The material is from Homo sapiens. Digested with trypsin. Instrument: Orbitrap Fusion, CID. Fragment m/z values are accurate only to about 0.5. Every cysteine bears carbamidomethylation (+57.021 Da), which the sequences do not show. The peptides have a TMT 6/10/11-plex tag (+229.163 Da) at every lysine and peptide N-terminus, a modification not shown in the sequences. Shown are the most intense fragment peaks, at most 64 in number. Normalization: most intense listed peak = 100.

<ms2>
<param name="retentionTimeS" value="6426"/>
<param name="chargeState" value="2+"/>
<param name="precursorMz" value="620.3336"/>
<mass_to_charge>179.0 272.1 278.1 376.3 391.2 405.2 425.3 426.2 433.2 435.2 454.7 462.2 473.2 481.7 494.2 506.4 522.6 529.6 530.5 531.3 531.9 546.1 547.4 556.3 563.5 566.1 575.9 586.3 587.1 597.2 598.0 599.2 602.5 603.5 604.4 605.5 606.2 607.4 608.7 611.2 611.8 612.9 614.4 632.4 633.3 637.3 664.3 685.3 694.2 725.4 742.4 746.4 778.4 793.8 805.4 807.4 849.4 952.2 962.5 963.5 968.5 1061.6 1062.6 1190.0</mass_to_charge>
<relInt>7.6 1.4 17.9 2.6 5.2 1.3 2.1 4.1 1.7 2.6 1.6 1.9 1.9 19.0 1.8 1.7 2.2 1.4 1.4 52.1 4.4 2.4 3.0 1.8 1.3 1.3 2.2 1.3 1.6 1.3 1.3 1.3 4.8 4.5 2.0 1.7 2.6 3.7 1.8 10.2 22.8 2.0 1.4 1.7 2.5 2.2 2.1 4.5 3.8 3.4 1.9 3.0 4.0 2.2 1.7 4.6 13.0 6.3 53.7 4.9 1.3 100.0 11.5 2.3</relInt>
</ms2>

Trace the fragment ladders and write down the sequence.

The precursor m/z of 620.3336 at charge 2+ translates to a neutral mass of 1238.653 Da.

The y series goes from the C-terminus, and its starting value is water plus a proton (19.018):
y1 179.0: +160.0 = C(+57.02)
y2 278.1: +99.1 = V
y3 391.2: +113.1 = L/I
y ion 633.3: +242.1 = a gap that fits E + L/I, or N + Q (order open)
y ion 746.4: +113.1 = L/I
Subtracting the last y ion from MH+: 493.3 = a gap that fits T + Y, after taking off the terminal +229.16 (order open)

For the b series, read from the N-terminus and start from a proton (1.007):
b ion 607.4: +606.4 = unidentified residues
b ion 664.3: +56.9 = G
b ion 778.4: +114.1 = N
b ion 849.4: +71.0 = A
b ion 962.5: +113.1 = L/I
b ion 1061.6: +99.1 = V
(MH+ - H2O) less the final b ion: 160.0 = C(+57.02)

Putting the steps together: [gap 493.3]LGNALVC. This is not a full sequence. Leu and Ile weigh the same, so both are written L.

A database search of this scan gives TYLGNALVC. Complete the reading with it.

[TMT6plex]-TY accounts for the 493.3 gap (calc. 493.274).
Calculated mass 1238.653 Da; observed 1238.653 Da.

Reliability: 99%
Ions assigned:
* 1061.6 = b8
* 962.5 = b7
* 278.1 = y2
* 849.4 = b6
* 1062.6 = b8 isotope
* 611.2 = p-H2O^2
* 179.0 = y1
* 391.2 = y3
* 963.5 = b7 isotope
* 778.4 = b5
* 607.4 = b3
* 746.4 = y7
* 633.3 = y6
* 664.3 = b4